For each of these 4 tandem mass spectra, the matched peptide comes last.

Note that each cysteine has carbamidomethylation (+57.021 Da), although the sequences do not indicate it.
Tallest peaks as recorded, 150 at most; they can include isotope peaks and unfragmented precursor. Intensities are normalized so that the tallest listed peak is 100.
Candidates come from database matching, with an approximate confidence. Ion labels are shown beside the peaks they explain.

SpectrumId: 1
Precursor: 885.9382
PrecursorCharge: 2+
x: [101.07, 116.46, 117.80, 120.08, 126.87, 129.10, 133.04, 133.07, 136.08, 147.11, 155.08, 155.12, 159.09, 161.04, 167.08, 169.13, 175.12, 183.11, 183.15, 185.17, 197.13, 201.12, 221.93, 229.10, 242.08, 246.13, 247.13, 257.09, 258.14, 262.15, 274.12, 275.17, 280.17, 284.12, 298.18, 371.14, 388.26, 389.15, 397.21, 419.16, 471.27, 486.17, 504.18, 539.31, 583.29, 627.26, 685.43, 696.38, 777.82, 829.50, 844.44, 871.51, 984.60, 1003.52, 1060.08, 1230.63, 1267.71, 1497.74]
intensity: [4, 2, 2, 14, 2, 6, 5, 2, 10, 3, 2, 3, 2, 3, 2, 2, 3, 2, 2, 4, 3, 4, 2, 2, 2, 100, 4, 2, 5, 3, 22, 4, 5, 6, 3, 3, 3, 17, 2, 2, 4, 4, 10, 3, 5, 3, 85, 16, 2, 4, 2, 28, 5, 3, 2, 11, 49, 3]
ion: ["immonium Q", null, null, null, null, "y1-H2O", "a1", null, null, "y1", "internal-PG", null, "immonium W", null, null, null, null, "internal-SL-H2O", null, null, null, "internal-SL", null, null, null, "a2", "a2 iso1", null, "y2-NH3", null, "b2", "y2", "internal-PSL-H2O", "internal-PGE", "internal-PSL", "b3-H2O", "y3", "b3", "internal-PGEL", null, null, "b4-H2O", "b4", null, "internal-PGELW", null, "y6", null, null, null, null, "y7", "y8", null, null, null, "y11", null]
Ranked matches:
#1 CIDDPGELWPSLLQK (confident)
Precursor error: -2.2 ppm; Intensity explained: 76%

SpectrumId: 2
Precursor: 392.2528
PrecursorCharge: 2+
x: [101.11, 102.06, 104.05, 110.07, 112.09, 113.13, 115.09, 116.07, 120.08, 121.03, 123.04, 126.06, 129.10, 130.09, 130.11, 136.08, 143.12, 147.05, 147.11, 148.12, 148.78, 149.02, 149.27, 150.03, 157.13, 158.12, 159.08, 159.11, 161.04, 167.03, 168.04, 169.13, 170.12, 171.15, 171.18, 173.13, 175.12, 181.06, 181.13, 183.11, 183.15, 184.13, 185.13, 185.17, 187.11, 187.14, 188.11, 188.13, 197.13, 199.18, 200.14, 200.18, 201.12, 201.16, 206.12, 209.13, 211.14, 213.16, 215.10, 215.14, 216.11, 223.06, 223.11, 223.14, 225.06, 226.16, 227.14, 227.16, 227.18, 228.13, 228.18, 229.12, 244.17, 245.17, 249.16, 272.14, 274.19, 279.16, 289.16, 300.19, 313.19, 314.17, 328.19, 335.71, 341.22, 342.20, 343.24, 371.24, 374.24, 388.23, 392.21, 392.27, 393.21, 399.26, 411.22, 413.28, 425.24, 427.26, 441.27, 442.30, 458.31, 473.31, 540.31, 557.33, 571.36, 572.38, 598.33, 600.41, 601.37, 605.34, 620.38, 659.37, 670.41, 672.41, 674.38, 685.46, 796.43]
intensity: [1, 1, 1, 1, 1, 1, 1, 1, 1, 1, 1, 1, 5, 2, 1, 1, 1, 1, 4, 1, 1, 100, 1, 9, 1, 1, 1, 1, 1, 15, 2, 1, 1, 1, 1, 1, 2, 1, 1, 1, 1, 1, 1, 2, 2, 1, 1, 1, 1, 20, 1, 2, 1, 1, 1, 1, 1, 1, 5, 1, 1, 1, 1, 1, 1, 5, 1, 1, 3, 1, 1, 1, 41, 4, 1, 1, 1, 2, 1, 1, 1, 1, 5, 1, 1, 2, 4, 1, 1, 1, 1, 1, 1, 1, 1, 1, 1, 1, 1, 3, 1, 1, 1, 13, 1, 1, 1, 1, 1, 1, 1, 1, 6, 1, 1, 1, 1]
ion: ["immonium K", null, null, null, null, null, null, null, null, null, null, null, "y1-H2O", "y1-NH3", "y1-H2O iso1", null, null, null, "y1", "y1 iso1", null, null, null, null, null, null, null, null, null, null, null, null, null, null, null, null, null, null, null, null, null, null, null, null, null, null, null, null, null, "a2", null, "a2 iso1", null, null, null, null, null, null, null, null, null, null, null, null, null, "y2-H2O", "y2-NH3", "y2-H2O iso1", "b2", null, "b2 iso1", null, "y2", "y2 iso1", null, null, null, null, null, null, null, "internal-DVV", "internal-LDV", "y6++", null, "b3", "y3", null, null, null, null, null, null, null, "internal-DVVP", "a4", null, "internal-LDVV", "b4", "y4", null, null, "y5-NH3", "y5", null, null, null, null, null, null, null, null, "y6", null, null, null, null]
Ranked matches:
#1 LLDVVPK (confident)
Precursor error: +1.1 ppm; Intensity explained: 43%

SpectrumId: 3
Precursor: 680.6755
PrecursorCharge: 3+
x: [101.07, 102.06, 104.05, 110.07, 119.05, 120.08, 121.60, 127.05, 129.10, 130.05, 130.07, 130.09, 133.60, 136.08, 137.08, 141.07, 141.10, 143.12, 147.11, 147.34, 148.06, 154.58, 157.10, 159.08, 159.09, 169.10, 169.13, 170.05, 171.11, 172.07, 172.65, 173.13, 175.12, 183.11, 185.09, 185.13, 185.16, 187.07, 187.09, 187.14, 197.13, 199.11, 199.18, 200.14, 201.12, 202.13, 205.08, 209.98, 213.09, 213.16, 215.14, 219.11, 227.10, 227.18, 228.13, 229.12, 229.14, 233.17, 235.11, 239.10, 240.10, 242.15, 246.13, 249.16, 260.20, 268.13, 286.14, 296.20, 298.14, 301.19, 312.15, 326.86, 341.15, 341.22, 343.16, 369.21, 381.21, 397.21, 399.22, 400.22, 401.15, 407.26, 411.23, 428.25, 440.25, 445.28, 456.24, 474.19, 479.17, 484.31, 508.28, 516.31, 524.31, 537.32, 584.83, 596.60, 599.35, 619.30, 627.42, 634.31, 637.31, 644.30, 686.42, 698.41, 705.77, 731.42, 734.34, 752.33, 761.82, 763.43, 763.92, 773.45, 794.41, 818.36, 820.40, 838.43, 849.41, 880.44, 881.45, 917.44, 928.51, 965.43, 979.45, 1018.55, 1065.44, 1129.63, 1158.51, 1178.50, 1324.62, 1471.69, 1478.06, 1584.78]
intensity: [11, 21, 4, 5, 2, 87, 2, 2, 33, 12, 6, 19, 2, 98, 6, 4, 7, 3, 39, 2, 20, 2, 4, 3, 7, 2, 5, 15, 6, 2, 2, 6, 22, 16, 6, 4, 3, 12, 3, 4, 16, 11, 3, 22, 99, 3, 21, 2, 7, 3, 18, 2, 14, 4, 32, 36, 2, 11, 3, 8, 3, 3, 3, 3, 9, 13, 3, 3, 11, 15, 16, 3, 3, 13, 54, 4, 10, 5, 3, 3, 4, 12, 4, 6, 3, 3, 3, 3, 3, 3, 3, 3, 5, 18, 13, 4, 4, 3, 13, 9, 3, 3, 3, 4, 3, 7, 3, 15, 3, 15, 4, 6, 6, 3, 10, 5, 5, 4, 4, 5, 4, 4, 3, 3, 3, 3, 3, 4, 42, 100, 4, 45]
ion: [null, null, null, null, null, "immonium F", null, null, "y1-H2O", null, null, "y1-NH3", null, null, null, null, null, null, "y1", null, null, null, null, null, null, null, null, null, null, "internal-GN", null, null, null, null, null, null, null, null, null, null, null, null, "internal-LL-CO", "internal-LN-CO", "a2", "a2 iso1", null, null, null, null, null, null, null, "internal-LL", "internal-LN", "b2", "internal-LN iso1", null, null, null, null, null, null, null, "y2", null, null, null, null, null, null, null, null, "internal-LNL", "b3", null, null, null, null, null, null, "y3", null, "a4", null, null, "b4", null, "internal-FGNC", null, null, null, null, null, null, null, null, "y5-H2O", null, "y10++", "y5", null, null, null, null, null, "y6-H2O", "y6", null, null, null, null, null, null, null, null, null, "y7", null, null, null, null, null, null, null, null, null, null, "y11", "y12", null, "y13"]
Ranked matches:
#1 DLNLLFGNCLKDDDFLK (confident)
Precursor error: +0.6 ppm; Intensity explained: 48%

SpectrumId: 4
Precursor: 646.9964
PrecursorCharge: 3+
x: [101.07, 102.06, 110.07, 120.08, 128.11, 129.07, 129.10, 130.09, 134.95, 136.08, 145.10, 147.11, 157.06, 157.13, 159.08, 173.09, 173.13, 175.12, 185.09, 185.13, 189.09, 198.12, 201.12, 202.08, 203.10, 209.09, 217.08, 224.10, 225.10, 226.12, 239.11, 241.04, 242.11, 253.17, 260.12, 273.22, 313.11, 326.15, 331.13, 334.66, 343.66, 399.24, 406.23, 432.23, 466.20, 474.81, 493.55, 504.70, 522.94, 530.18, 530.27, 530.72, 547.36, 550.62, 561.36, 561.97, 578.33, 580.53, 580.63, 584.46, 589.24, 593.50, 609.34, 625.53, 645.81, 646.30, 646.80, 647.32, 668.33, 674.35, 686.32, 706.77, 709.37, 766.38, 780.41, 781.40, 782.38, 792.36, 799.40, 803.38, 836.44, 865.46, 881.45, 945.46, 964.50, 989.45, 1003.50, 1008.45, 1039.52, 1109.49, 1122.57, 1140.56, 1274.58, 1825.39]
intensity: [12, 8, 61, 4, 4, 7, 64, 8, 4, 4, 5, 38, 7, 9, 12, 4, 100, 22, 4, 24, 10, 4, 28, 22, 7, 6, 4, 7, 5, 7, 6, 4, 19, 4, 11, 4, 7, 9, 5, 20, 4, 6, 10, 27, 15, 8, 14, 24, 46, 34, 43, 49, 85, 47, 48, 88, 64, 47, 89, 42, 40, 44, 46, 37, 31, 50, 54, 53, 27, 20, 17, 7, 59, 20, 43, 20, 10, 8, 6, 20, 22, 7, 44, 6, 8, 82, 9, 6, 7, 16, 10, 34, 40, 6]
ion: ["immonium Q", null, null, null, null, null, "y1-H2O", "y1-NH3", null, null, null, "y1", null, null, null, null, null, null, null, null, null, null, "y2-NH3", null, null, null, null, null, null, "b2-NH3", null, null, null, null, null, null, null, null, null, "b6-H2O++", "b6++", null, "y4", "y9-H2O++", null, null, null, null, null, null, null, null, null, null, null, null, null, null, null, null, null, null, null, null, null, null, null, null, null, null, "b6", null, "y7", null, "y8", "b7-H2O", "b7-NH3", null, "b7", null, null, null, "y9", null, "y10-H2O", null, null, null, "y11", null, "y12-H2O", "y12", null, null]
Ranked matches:
#1 NKNNQSITGTTATTTSTAK (probable)
Precursor error: +1.0 ppm; Intensity explained: 21%

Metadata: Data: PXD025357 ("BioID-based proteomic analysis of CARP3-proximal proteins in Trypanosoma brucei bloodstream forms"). The sample was obtained from Trypanosoma brucei. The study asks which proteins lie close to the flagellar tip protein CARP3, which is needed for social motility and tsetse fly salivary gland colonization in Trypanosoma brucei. Protease: trypsin. MS instrument: Q Exactive. Multiply charged fragments may be listed at their singly charged m/z, since the data were charge-deconvoluted.